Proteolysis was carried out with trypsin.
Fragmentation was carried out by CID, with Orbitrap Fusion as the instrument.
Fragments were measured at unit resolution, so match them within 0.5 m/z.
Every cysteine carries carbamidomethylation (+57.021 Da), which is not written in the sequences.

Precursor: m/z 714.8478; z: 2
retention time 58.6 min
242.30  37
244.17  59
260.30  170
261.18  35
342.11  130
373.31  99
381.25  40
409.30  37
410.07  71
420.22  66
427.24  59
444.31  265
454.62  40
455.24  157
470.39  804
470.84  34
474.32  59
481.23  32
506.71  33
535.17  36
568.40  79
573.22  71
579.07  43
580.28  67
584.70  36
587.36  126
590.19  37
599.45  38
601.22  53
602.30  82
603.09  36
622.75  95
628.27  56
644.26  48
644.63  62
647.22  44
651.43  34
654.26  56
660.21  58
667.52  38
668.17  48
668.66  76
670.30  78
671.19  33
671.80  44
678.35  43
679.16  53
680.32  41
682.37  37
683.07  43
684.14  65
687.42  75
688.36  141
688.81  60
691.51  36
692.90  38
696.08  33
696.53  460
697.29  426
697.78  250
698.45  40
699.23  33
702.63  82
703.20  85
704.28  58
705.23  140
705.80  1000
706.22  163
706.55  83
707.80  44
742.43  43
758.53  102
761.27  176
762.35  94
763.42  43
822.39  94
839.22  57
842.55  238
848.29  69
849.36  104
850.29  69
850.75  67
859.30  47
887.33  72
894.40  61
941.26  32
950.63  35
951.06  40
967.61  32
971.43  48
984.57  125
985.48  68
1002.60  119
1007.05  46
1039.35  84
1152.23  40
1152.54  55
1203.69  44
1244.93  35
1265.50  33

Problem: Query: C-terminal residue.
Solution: The residue is lysine (K).

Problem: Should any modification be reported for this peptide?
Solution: The answer is no.

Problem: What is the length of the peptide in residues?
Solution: Peptide length = 14 residues.

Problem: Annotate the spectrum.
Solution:
260.30  y2 +LK
373.31  y3 +L
758.53  y7
1002.60  y9 +DE
1203.69  y12 +GGS
602.30  y12++
427.24  b5
242.30  y2-H2O
984.57  y9-H2O
409.30  b5-H2O
654.26  b7-NH3
1152.54  b12-NH3
444.31  y4 or y8++
705.80  precursor-H2O++

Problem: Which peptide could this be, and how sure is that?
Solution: QPGGSDENAEALLK
Confidence: 99%

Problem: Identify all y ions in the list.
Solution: y2, y3, y7, y9 and y12.